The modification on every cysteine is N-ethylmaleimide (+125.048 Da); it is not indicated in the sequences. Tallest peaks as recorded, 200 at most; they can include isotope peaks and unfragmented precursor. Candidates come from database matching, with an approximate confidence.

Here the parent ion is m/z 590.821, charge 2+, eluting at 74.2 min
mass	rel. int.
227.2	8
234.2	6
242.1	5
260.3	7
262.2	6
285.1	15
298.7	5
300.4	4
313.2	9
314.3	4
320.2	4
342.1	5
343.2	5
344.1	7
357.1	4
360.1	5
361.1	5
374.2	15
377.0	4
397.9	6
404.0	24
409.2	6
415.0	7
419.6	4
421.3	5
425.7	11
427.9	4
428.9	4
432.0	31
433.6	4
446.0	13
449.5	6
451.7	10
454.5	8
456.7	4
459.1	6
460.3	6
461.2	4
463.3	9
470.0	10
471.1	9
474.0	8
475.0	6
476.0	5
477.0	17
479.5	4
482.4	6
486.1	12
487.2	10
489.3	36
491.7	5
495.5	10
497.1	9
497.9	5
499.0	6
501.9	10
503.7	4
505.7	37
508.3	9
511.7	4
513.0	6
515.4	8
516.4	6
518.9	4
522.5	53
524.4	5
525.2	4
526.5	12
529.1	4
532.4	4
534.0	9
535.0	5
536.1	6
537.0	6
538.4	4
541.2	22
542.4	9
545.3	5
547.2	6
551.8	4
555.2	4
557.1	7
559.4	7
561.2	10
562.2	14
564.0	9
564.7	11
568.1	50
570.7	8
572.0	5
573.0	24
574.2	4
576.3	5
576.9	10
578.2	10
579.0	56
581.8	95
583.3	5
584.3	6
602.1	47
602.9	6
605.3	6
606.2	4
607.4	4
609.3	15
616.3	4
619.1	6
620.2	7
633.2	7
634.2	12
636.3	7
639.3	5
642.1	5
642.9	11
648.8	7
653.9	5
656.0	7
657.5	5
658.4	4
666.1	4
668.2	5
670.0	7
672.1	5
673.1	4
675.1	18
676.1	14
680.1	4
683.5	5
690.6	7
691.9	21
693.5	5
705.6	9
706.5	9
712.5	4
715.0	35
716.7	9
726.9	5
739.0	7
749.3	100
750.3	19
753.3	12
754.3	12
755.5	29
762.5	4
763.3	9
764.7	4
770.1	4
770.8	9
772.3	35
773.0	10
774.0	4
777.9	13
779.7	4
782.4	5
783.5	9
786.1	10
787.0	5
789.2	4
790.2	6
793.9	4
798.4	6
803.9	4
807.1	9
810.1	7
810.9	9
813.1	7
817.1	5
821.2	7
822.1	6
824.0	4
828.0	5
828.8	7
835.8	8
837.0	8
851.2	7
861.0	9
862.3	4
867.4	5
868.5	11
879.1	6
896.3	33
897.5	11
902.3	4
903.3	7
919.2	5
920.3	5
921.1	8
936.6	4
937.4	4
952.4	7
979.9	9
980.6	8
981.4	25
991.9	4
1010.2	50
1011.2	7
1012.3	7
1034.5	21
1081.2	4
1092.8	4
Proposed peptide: VANFFIDNLK
Probability: 0.99
Could also be: none found
Molecular formula: C56H85N13O15
Explained intensity: 33%
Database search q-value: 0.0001
Observed mass: 1179.627 Da
Order not fixed by the main ion series: N8-L9
Peak assignments: 749.3 y6, 581.8 parent-H2O^2, 579.0 b5, 1010.2 y8, 602.1 y5, 505.7 y8^2, 489.3 y4, 896.3 y7, 432.0 b4, 404.0 a4, 541.2 y9^2, 1034.5 b9, 750.3 y6 isotope, 374.2 y3, 285.1 b3, 562.2 b5-NH3, 897.5 y7 isotope, 561.2 b5-H2O, 807.1 b7, 903.3 b8-H2O, 1011.2 y8 isotope, 415.0 b4-NH3, 602.9 y5 isotope

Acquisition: Proteins were proteolysed with trypsin. Note that the data were acquired on Orbitrap Fusion Lumos with CID fragmentation. Fragment m/z values are accurate only to about 0.5.